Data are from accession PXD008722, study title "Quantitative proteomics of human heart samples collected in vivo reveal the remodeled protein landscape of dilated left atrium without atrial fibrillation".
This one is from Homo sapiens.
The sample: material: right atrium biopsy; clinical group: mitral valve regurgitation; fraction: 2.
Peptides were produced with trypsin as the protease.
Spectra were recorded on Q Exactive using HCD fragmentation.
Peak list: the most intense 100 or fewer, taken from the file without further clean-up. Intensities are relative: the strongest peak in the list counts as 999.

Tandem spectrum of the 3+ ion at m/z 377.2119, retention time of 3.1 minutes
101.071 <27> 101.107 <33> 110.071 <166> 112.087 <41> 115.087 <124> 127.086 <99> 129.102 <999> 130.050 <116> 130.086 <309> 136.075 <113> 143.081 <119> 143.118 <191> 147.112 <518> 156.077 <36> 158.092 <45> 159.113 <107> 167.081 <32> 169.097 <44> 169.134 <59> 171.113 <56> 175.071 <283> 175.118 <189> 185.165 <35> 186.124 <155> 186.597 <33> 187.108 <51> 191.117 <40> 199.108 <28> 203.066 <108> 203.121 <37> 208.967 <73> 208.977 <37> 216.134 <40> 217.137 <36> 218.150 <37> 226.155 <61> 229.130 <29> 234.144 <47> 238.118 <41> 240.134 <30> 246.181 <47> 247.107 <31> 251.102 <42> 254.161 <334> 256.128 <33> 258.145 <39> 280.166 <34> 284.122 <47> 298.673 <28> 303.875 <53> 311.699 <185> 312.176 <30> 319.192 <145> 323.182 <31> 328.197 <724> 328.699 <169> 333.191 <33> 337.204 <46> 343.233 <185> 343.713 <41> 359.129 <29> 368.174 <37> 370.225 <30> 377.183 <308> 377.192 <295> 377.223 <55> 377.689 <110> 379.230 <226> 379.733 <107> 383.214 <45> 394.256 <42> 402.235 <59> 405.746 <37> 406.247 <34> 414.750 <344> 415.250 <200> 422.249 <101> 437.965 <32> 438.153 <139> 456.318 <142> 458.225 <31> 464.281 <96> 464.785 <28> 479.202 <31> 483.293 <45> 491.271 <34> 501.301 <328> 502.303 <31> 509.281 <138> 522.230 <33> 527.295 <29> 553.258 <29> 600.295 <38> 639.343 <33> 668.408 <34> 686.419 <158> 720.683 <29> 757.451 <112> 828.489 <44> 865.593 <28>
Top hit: DSVAAGKPKEK
How sure: secure, 99%
Mass error: -0.0 ppm
Explained intensity: 47%
Bond coverage: 6 of 10
Protein match: Microtubule-associated protein 1B (MAP1B, P46821)
Location: 769-779
Organism: Homo sapiens
Neutral mass: 1128.614 Da
Fragment assignments: 147.112 -> y1 | 501.301 -> y4 | 686.419 -> y6 | 343.713 -> y6++ | 757.451 -> y7 | 379.230 -> y7++ | 828.489 -> y8 | 414.750 -> y8++ | 464.281 -> y9++ | 203.066 -> b2 | 129.102 -> y1-H2O | 130.086 -> y1-NH3 | 258.145 -> y2-H2O | 483.293 -> y4-H2O | 668.408 -> y6-H2O | 370.225 -> y7-H2O++ | 405.746 -> y8-H2O++ | 284.122 -> b3-H2O | 175.071 -> a2 | 328.197 -> internal AAGK | 101.107 -> immonium K | 379.733 -> y7++ isotope | 406.247 -> y8-H2O++ isotope | 415.250 -> y8++ isotope | 464.785 -> y9++ isotope | 502.303 -> y4 isotope